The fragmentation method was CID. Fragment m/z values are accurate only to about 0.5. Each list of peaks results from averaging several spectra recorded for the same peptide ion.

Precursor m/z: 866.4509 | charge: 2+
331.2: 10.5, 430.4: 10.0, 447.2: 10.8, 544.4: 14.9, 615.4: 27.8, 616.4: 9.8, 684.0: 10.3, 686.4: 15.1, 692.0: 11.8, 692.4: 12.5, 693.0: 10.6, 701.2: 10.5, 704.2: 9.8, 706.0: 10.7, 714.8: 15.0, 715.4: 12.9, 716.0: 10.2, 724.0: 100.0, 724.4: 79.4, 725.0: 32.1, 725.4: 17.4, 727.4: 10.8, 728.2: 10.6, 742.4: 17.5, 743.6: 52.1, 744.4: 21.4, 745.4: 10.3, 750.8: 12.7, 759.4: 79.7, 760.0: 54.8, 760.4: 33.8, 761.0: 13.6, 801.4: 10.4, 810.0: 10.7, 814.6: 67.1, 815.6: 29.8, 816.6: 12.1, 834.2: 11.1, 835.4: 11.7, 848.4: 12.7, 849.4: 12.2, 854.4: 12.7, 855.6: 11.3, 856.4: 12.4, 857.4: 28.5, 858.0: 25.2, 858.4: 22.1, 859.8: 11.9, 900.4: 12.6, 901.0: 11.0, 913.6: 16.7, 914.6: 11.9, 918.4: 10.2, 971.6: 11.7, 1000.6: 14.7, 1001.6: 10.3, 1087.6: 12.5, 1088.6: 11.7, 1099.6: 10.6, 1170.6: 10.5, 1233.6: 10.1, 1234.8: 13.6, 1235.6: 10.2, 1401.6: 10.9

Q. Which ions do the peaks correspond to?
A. 331.2 is y3, 430.4 is y4, 544.4 is y5, 615.4 is y6, 616.4 is y6 M+1, 686.4 is y7, 724.0 is y15++, 743.6 is y8, 744.4 is y8 M+1, 759.4 is y16++, 801.4 is b8-H2O, 810.0 is y17++, 814.6 is y9, 815.6 is y9 M+1, 857.4 is p-H2O++, 900.4 is b9-H2O, 913.6 is y10, 914.6 is y10 M+1, 918.4 is b9, 1000.6 is y11, 1001.6 is y11 M+1, 1087.6 is y12, 1099.6 is b12-H2O, 1170.6 is b13-H2O, 1234.8 is y13, 1401.6 is b15

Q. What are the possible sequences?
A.
1. ITAPDM(ox)SSVAGAANVAIK	secure, 99%

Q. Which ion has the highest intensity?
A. m/z 724.0: y15++, the last 15 residues (PDMSSVAGAANVAIK), charge 2+.